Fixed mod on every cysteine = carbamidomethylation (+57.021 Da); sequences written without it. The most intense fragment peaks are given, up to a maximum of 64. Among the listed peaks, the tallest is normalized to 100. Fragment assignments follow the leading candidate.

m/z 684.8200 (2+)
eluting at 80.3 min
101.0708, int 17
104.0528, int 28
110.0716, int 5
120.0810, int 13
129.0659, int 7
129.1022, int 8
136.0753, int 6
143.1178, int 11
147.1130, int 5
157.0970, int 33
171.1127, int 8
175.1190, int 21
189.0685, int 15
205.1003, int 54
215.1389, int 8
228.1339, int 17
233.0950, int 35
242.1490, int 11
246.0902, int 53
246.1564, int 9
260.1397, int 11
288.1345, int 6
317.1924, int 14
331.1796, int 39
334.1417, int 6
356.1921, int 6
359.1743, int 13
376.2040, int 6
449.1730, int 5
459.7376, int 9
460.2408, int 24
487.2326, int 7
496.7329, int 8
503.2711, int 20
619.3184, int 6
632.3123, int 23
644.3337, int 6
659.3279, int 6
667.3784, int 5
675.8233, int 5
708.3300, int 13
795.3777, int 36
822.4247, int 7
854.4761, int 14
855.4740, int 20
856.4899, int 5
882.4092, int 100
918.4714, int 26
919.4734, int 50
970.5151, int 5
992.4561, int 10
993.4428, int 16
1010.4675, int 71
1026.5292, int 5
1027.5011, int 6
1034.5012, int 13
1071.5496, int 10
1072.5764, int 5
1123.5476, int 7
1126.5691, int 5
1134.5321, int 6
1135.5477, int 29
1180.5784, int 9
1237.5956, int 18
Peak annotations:
y1 175.1190
y2 246.1564
y3 317.1924
y4 503.2711
y5 632.3123
y6 795.3777
y7 882.4092
y8 1010.4675
y9 1123.5476
y10 1180.5784
y11 1237.5956
b2 189.0685
b3 246.0902
b4 359.1743
b5 487.2326
y8-H2O 992.4561
y8-NH3 993.4428
y8-H2O²⁺ 496.7329
a4 331.1796
int GL-CO 143.1178
int GL 171.1127
int GGL 228.1339
int LQ 242.1490
int GGLQ 356.1921
Imm-Q 101.0708
Imm-M 104.0528
Imm-Y 136.0753
Possible sequences:
1. MGGLQSYEWAAR: near certain, 99%
Molecular formula: C60H89N17O18S
Calculated mass: 1367.6292 Da
Mass error: -2.8 ppm
Bond coverage: 11 of 11
Cleavage: one end was not made by the enzyme
Order not shown by the fragments: none

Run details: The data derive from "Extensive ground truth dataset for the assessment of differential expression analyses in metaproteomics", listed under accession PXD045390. The protease here was trypsin. MS instrument: Orbitrap Exploris 480 | fragmentation: HCD.